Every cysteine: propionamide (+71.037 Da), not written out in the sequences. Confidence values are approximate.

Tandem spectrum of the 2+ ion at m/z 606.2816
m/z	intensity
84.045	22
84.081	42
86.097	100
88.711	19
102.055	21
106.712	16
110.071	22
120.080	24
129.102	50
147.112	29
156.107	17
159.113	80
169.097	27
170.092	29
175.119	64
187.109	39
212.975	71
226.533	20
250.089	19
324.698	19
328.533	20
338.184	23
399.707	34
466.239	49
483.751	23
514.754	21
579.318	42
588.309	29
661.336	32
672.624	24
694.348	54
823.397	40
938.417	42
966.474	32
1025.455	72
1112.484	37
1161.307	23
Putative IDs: {"VSSDEDIQYR": "99%"}
Modifications: none
Formula: C50H78N14O21
Matched intensity: 54%
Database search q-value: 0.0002
Precursor neutral mass: 1210.549 Da
Marked peaks: 175.119 [y1], 338.184 [y2], 466.239 [y3], 579.318 [y4], 694.348 [y5], 823.397 [y6], 938.417 [y7], 1025.455 [y8], 1112.484 [y9], 187.109 [b2], 169.097 [b2-H2O], 159.113 [a2], 84.045 [imm E-H2O], 86.097 [imm L/I], 102.055 [imm E]

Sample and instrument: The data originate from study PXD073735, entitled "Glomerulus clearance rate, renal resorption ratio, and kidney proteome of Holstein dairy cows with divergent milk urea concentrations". Organism of origin: Bos taurus. The sample: strain: German Holstein; material: kidney cortex and medulla; medium: total mixed ration, 15% crude protein. Digestion: trypsin. Note that the instrument was Q Exactive HF.